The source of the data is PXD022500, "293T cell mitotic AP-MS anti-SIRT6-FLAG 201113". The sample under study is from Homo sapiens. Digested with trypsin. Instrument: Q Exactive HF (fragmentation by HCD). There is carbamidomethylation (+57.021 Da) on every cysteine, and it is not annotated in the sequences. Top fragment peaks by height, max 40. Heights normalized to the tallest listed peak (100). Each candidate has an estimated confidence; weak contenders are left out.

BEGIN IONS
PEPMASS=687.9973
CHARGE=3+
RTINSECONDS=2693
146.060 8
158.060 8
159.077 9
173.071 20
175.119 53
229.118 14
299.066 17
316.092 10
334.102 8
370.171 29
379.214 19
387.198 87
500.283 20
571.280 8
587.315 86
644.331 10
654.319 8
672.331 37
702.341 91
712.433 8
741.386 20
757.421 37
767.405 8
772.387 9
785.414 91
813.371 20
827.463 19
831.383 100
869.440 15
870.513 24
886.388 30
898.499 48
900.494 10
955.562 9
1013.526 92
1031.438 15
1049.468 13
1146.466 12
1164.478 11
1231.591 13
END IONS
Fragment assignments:
ion	m/z
y1 +R	175.119
y3 +PD	387.198
y4 +L	500.283
y5 +S	587.315
y6 +D	702.341
y7 +E	831.383
y9 +DW(+31.99)	1164.478
b5	571.280
b6 +T	672.331
b7 +I	785.414
b8 +L	898.499
b9 +D	1013.526
b10 +W(+31.99)	1231.591
y3-NH3	370.171
y7-H2O	813.371
y8-H2O	1031.438
y9-H2O	1146.466
b6-H2O	654.319
b7-H2O	767.405
a2	159.077
a7	757.421
internal LD	229.118
internal DW(+31.99)	334.102
Top hit: GELRDTILDW(+31.99)EDSLPDR (90%)
PTMs: dioxidation on W10
Elemental formula: C87H136N24O34
Protein's organism: Homo sapiens
Order not shown by the fragments: G1-D5, P15-D16